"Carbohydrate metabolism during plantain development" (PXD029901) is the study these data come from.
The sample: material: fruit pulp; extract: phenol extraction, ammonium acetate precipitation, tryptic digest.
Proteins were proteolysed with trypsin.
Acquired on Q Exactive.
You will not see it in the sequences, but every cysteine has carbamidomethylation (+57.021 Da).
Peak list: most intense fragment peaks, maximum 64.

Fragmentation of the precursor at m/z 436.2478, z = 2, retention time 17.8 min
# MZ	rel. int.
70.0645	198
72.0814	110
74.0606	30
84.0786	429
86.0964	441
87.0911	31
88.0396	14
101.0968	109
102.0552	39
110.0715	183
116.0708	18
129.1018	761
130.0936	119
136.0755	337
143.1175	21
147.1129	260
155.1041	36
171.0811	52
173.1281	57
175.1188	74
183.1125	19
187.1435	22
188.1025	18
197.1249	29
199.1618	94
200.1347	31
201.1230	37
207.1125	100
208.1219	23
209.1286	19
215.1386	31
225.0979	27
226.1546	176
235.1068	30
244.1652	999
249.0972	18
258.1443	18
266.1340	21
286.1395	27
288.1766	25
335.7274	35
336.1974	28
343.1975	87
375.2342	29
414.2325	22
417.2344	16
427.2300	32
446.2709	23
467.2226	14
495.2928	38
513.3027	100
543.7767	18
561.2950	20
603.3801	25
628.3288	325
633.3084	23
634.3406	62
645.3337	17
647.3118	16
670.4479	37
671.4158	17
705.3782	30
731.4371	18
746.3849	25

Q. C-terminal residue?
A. K, lysine.

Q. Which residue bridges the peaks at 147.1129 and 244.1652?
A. The interval measures 97.0523 and matches proline (P), residue mass 97.0528.

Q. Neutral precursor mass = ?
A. 870.481 Da = 2 × (m/z − 1.00728).

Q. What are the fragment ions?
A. 147.1129 (y1 +K), 244.1652 (y2 +P), 286.1395 (b3 +DGL), 414.2325 (b4 +K), 513.3027 (b5 +V), 628.3288 (b6 +D), 129.1018 (y1-H2O), 226.1546 (y2-H2O), 495.2928 (b5-H2O), 88.0396 (a1), 258.1443 (a3), 343.1975 (int. KVD), 70.0645 (Imm-P), 72.0814 (Imm-V), 86.0964 (Imm-L/I)

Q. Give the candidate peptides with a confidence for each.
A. DGLKVDPK
Confidence: fairly high